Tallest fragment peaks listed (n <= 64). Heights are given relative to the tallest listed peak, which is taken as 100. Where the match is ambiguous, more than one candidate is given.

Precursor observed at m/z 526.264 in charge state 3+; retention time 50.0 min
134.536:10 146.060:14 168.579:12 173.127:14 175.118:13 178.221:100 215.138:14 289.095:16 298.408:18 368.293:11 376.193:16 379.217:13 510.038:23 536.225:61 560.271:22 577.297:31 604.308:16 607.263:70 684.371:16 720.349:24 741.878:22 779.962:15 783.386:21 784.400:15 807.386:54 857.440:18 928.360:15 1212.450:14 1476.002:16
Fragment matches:
mz,ion
175.118,y1 +R
376.193,y4 +SGG
536.225,y5 +C[Carbamidomethyl]
607.263,y6 +A
720.349,y7 +L
807.386,y8 +S
560.271,b4
857.440,b7 +PLS
Peptide candidates:
1. TK[GG]DTPLSLAC[Carbamidomethyl]SGGR - 0.99
Modified residues: a diglycine remnant of ubiquitin on K2 and carbamidomethylation on C10; Bonds covered: 7 of 13; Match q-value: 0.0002; Observed mass: 1575.770 Da

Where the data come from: Origin (species): Homo sapiens. Sample conditions: strain: HEK293T; material: cells; genotype: mysterin RING finger and RZ finger mutant (H4014N/H4509A) overexpression; extract: K-ε-GG ubiquitin remnant peptide enrichment. The sample was digested using trypsin. Recorded with HCD fragmentation (instrument: Orbitrap Fusion Lumos).